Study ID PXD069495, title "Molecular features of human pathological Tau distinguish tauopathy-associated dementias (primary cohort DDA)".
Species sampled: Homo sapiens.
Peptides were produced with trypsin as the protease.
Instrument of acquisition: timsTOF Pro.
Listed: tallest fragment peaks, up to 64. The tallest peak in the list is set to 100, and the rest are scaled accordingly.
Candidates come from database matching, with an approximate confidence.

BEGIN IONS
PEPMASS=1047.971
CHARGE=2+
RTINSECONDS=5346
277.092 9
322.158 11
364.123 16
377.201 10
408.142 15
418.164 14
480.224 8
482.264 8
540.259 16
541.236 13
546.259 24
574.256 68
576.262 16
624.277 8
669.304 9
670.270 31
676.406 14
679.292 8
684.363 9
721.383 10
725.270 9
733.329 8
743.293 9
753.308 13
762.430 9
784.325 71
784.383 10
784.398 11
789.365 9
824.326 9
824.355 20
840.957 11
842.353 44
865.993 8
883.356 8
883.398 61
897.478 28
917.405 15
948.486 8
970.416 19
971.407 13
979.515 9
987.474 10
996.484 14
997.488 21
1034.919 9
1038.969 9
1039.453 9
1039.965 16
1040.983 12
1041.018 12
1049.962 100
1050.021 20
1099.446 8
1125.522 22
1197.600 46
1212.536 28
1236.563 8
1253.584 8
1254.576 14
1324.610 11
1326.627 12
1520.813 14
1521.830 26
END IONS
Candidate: VYYDETAQEIVDEFAM[Oxidation]R
Confidence: 0.99
Modifications: oxidation on M16; Molecular formula: C92H135N21O33S; Backbone bonds with an ion: 11 of 16; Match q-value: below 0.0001; Protein's organism: Homo sapiens; Observed mass: 2093.927 Da
Peak identities: y2 (322.16); internal-YDE (408.14); y4 (540.26); b4 (541.24); y5 (669.30); b5 (670.27); b6-H2O (753.31); y6 (784.33); b7-H2O (824.36); b7 (842.35); y7 (883.40); b8 (970.42); y8 (996.48); precursor-H2O++ (1038.97); precursor-NH3++ (1039.45); b9 (1099.45); y9 (1125.52); b10 (1212.54); y10-NH3 (1236.56); y10 (1253.58); y11 (1324.61)
Another precursor seems to contribute: M[Oxidation]ESPIPILPLPTPDAETEK, 2+, precursor 1047.54. Ions: y3 (377.20); b5 (574.26); y7 (789.37); b8 (897.48); y11 (1197.60); y14 (1520.81)